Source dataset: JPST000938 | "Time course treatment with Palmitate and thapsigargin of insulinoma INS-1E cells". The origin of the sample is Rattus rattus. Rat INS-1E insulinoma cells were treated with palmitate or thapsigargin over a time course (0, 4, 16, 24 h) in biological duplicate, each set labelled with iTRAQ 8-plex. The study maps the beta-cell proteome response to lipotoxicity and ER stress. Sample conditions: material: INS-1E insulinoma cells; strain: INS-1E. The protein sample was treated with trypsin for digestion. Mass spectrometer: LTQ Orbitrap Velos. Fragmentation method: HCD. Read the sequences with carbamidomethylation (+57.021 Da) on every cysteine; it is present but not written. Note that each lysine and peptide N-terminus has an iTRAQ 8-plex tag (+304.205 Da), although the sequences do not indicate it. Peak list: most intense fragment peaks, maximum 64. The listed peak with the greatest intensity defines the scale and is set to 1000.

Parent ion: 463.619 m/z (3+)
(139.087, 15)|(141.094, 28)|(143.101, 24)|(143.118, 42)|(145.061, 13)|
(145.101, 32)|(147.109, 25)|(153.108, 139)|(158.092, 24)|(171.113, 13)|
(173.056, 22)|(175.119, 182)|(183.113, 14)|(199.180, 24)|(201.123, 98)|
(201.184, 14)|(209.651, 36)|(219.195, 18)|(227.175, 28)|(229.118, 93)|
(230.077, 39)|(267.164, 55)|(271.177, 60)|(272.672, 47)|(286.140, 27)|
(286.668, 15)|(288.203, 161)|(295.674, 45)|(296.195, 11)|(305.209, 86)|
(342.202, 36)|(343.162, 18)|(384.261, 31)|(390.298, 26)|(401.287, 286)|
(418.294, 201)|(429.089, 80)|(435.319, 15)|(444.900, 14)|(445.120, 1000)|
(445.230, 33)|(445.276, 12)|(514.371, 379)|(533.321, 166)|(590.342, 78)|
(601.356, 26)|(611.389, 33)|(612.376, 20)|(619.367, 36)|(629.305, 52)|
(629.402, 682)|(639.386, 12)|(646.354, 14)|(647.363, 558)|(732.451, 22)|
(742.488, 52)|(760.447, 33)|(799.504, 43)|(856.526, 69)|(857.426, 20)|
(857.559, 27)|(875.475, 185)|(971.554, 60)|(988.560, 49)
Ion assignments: internal GL-CO = 143.118; internal DG-CO = 145.061; y1-NH3 = 158.092; internal GL = 171.113; internal DG = 173.056; y1 = 175.119; internal LL-CO = 199.180; internal LD-CO = 201.123; internal LL = 227.175; internal LD = 229.118; internal DGG = 230.077; y2-NH3 = 271.177; internal GLD = 286.140; y2 = 288.203; tag ion = 305.209; internal LDL = 342.202; internal DGGL = 343.162; y3-NH3 = 384.261; a1 = 390.298; y3 = 401.287; b1 = 418.294; y4 = 514.371; b2 = 533.321; b3 = 590.342; y5-H2O = 611.389; y5-NH3 = 612.376; a4 = 619.367; y5 = 629.402; b4 = 647.363; a5 = 732.451; y6 = 742.488; b5 = 760.447; y7 = 799.504; y8 = 856.526; b6 = 875.475; y9 = 971.554; b7 = 988.560
Shortlist:
1. LDGGLDLLLR | 99%
PTMs: only the fixed ones | Chemical formula: C55[13C]7H109N16[15N]O18 | Calculated monoisotopic mass: 1387.8342 Da | Explained intensity: 69% | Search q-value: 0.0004